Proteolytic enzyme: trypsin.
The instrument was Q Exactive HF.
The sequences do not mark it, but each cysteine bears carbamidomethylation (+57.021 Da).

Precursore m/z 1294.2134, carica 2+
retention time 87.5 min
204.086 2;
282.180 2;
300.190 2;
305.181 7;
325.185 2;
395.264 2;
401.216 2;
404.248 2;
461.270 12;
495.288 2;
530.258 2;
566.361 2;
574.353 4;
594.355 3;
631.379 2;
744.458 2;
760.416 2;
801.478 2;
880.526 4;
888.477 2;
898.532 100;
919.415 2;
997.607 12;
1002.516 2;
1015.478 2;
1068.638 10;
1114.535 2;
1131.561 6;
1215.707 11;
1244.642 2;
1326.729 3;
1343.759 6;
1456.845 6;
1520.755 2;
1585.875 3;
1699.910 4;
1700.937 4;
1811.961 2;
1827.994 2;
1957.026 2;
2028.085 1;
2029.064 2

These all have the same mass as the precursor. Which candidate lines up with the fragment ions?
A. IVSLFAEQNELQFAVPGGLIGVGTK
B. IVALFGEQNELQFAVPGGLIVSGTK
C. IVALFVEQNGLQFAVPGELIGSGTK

(A)
Tally of matched b and y ions: 23 for A, 1 for B and 1 for C.

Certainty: 99%
Peak annotations:
305.181,y3
404.248,y4
461.270,y5
574.353,y6
744.458,y8
801.478,y9
898.532,y10
997.607,y11
1068.638,y12
1215.707,y13
1343.759,y14
1456.845,y15
1585.875,y16
1827.994,y18
1957.026,y19
2028.085,y20
300.190,b3
631.379,b6
760.416,b7
888.477,b8
1002.516,b9
1131.561,b10
1244.642,b11
880.526,y10-18
1326.729,y14-17
282.180,b3-18
395.264,b4-18
1114.535,b10-17
325.185,int(AVPG)
495.288,int(PGGLIG)